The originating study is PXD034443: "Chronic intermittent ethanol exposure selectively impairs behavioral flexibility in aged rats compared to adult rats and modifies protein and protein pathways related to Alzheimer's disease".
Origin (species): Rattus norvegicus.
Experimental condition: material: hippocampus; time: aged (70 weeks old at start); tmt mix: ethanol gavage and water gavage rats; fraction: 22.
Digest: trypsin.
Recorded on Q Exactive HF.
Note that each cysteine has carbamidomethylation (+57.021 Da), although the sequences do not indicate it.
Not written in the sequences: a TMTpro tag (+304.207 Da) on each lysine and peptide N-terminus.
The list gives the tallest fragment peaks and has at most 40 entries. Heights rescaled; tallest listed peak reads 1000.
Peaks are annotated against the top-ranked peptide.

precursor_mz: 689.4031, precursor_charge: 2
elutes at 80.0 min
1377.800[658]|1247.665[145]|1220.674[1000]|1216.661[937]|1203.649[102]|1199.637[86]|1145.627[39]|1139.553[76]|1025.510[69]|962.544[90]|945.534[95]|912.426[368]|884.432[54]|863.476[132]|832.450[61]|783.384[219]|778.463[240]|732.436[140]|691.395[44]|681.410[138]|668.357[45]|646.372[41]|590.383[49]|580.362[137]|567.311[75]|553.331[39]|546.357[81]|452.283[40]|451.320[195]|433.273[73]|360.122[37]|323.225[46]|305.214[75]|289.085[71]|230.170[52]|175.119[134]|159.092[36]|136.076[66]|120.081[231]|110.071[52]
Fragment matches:
ion	m/z
precursor	1377.800
b3	732.436
y1	175.119
b4	863.476
y7	945.534
b5	962.544
b2	546.357
intact tag	305.214
b1	433.273
y6	832.450
y5	646.372
W immonium	159.092
Putative peptide: QLWMVLQR
Posterior probability: 90%
Modifications: only the fixed ones
Bonds covered: 6 of 7
Protein match: Exocyst complex component 3 (Exoc3, Q62825)
Position in protein: 200-207
Species: Rattus norvegicus
Probable second peptide in the scan: FDTDELNFPTEK [z=3] - y1 451.320, b2 567.311, y2 580.362, b3 668.357, y3 681.410, y4 778.463, b4 783.384, b5 912.426, b6 1025.510, b7 1139.553